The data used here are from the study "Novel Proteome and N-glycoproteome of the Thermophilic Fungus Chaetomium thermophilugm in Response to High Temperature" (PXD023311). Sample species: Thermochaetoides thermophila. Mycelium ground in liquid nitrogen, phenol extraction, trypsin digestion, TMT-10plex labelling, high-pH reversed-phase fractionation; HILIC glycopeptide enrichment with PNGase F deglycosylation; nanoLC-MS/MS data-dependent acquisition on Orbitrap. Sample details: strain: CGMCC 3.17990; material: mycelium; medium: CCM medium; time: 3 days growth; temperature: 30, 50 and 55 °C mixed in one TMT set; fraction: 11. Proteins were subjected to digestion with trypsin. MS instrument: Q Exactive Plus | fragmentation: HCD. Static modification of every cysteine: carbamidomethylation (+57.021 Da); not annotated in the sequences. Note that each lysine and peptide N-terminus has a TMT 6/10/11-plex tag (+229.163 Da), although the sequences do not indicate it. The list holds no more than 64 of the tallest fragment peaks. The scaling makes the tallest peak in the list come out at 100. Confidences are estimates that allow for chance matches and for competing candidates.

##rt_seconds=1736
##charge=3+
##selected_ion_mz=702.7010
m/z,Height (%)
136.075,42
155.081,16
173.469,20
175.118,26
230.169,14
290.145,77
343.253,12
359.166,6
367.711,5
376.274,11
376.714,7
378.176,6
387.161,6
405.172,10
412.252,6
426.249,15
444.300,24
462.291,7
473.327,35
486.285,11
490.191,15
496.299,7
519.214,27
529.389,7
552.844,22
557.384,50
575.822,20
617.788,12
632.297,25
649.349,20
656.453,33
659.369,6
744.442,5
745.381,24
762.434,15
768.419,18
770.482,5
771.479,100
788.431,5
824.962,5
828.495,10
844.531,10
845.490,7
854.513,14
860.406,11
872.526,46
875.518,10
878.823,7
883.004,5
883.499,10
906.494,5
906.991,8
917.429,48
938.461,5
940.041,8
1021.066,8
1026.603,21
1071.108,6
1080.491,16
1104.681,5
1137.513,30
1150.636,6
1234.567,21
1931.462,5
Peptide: LTIVDTPGYGDLINN(+0.98)DR
Assignment confidence: almost certain, 98%
PTMs: deamidation on N15 | Chemical formula: C89[13C]4H149N22[15N]O32 | Precursor mass error: -1.5 ppm | Share of listed intensity explained: 67% | Bond coverage: 16 of 16 | Order taken from the database: none
Peak assignments: y1 +R at 175.118, y2 +D at 290.145, y3 +N(+0.98) at 405.172, y4 +N at 519.214, y5 +I at 632.297, y6 +L at 745.381, y7 +D at 860.406, y8 +G at 917.429, y9 +Y at 1080.491, y10 +G at 1137.513, y11 +P at 1234.567, y11^2 at 617.788, b1 +L at 343.253, b2 +T at 444.300, b3 +I at 557.384, b4 +V at 656.453, b5 +D at 771.479, b6 +T at 872.526, b8 +PG at 1026.603, y3-H2O at 387.161, b6-H2O at 854.513, a3 at 529.389, a6 at 844.531, internal PG at 155.081, internal PGYGD at 490.191, Imm-Y at 136.075, cleaved tag at 230.169